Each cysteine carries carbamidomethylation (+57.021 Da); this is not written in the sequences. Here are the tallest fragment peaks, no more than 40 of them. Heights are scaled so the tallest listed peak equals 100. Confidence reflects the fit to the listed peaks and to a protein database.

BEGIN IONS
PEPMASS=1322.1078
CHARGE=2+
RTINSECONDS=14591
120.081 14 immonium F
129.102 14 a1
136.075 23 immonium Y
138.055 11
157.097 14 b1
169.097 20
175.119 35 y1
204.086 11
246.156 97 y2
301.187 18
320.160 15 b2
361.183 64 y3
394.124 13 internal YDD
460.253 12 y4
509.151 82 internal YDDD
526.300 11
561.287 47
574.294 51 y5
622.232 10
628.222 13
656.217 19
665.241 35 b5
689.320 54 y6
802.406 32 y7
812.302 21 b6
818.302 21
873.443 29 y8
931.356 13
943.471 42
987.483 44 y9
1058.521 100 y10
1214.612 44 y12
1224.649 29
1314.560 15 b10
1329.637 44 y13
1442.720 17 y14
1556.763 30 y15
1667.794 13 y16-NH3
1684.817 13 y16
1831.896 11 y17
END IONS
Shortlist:
1) [Carbamyl]-IYDDDFFQNLDGVANALDNVDAR | 0.75
Measured neutral mass: 2642.201 Da

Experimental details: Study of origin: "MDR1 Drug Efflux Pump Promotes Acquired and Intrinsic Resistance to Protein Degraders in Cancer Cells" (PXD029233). Source organism: Homo sapiens. Digestion enzyme: trypsin. Fragmentation | HCD.